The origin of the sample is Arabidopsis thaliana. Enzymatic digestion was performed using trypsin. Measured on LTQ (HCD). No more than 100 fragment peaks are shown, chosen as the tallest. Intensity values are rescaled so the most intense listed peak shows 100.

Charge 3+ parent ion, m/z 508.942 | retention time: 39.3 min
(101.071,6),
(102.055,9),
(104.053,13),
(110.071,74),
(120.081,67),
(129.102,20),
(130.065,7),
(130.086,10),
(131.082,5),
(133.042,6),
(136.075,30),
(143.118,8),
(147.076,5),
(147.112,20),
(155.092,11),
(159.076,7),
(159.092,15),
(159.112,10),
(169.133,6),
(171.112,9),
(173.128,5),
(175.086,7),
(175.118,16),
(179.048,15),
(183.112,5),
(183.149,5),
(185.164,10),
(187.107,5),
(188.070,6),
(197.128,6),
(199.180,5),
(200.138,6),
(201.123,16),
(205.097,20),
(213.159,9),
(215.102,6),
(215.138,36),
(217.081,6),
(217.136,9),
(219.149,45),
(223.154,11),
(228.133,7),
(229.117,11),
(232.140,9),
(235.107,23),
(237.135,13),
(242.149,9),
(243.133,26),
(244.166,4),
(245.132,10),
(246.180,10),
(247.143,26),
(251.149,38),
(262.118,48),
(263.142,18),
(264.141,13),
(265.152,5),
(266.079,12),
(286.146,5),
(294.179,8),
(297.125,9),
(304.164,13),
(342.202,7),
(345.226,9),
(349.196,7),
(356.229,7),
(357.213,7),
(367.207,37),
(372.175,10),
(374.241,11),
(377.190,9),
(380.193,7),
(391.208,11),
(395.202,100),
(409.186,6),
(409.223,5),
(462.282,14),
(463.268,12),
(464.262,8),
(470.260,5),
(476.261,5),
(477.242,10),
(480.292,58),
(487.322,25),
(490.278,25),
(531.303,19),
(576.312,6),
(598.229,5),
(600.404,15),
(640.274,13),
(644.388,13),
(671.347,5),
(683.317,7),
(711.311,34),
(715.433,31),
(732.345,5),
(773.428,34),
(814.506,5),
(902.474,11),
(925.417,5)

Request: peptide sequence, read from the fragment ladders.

Precursor m/z = 508.942, charge = 3+, neutral mass = 1523.804 Da.

In the y series, reading runs from the C-terminus and begins at water plus a proton (19.018):
y1 147.112: +128.094 = K
y2 246.180: +99.068 = V
y3 374.241: +128.061 = Q
y4 487.322: +113.081 = L/I
y5 600.404: +113.082 = L/I
y6 715.433: +115.029 = D
y7 814.506: +99.073 = V
Taking the last y ion from MH+ leaves 710.31 = residues left unassigned

b-ion ladder, read starting at the N-terminus, from a single proton (1.007):
b2 251.149: +250.142 = perhaps H + L/I (order unknown)
b3 380.193: +129.044 = E
b5 640.274: +260.081 = perhaps E + M (order unknown)
b6 711.311: +71.037 = A
b8 925.417: +214.106 = perhaps D + V (order unknown)

So far the sequence reads [250.142]E[260.081]AVDLLQVK, with masses in place of the unread parts. L is written for L/I.

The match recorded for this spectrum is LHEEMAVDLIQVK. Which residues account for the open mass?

LH weighs 250.143, for the gap of 250.142.
EM weighs 260.083, for the gap of 260.081.
Peptide mass: 1523.802 Da (calculated).

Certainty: confident, 99%
Ions assigned:
immonium Q 101.071
immonium E 102.055
immonium M 104.053
immonium H 110.071
y1-H2O 129.102
y1-NH3 130.086
y1 147.112
a2 223.154
y4++ 244.166
y2 246.180
b2 251.149
int(DLI) 342.202
y3-H2O 356.229
y3-NH3 357.213
y3 374.241
b3 380.193
int(DLIQ) 470.260
y4 487.322
y5 600.404
b5 640.274
a6 683.317
b6 711.311
y6 715.433
y7 814.506
b8 925.417